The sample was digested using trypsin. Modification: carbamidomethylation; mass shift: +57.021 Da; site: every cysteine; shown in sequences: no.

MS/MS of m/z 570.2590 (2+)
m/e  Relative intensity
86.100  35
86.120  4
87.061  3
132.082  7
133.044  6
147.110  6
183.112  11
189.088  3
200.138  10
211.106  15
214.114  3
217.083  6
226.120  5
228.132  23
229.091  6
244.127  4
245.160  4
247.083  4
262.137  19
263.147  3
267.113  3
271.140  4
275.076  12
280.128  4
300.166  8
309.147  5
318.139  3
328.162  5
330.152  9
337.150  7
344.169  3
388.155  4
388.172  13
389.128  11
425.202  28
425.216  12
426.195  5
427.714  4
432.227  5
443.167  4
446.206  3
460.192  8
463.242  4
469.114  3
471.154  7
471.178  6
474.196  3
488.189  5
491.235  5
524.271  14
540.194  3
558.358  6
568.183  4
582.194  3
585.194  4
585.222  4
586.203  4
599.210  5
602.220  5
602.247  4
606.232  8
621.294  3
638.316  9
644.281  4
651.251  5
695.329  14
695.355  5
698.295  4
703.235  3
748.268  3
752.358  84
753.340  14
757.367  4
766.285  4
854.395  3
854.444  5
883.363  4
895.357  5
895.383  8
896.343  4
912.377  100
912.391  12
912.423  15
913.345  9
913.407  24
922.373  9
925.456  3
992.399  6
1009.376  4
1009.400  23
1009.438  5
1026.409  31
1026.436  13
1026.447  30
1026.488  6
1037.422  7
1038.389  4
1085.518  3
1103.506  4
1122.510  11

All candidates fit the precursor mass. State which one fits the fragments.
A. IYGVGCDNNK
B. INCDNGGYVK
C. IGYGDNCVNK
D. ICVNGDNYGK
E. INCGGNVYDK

E
The b and y ion matches total 2 for A, 6 for B, 2 for C, 2 for D and 11 for E.

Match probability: 99%
What each peak is: 133.044: immonium C(cam); 147.110: y1; 200.138: a2; 211.106: b2-NH3; 228.132: b2; 229.091: GGN internal; 244.127: y2-H2O; 262.137: y2; 271.140: GNV internal; 328.162: GGNV internal; 388.172: b3; 425.202: y3; 524.271: y4; 621.294: y5-NH3; 638.316: y5; 695.329: y6; 698.295: b7-NH3; 752.358: y7; 895.357: y8-NH3; 912.391: y8; 1009.400: y9-NH3; 1026.436: y9